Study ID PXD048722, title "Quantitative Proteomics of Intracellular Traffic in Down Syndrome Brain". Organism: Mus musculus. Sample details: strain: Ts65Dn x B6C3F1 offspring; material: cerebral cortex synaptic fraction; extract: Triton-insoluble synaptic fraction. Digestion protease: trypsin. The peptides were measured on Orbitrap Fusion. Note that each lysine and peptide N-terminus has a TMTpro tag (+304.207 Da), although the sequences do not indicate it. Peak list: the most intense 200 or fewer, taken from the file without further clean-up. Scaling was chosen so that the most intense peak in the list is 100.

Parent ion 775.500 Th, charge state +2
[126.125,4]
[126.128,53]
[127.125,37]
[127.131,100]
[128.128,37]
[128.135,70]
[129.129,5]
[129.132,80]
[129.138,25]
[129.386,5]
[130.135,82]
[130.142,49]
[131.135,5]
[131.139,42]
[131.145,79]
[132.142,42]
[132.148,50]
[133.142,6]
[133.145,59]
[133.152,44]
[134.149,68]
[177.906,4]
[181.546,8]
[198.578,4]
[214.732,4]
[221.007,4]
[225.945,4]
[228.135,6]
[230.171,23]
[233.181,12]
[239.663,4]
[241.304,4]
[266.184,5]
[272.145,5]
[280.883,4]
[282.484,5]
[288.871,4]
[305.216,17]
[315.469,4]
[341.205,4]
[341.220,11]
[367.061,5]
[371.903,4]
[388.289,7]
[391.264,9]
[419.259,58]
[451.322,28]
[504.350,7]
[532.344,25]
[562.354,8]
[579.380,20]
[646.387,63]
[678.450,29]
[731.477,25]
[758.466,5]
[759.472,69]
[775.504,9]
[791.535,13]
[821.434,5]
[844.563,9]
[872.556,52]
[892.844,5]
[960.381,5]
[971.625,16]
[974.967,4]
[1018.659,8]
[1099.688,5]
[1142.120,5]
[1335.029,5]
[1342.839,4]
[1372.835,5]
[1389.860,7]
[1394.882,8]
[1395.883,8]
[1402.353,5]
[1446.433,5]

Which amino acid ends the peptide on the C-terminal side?
K, that is, lysine.

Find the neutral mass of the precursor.
Evaluating 2 × (m/z − 1.00728) gives 1548.985 Da.

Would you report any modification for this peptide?
None to report.

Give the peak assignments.
451.322: y1 +K, 579.380: y2 +Q, 678.450: y3 +V, 791.535: y4 +I, 1018.659: y6 +NL, 419.259: b1 +N, 532.344: b2 +I, 646.387: b3 +N, 759.472: b4 +L, 872.556: b5 +I, 971.625: b6 +V, 1099.688: b7 +Q, 562.354: y2-17, 391.264: a1, 504.350: a2, 731.477: a4, 844.563: a5, 775.504: prec^2, 228.135: internal-IN, 341.220: internal-INL, 305.216: tag ion, 126.125: tag reporter, 126.128: tag reporter, 127.125: tag reporter, 127.131: tag reporter, 128.128: tag reporter, 128.135: tag reporter, 129.129: tag reporter, 129.132: tag reporter, 129.138: tag reporter, 130.135: tag reporter, 130.142: tag reporter, 131.135: tag reporter, 131.139: tag reporter, 131.145: tag reporter, 132.142: tag reporter, 132.148: tag reporter, 133.142: tag reporter, 133.145: tag reporter, 133.152: tag reporter, 134.149: tag reporter

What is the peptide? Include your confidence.
* NINLIVQK	very strong

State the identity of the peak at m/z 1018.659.
m/z 1018.659 corresponds to y6, i.e. the last 6 residues (NLIVQK), charge 1+.

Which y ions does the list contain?
y1, y2, y3, y4 and y6.

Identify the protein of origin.
AP-1 complex subunit beta-1 (Ap1b1, O35643), residues 305 to 312 (other genes whose proteins hold it: 1).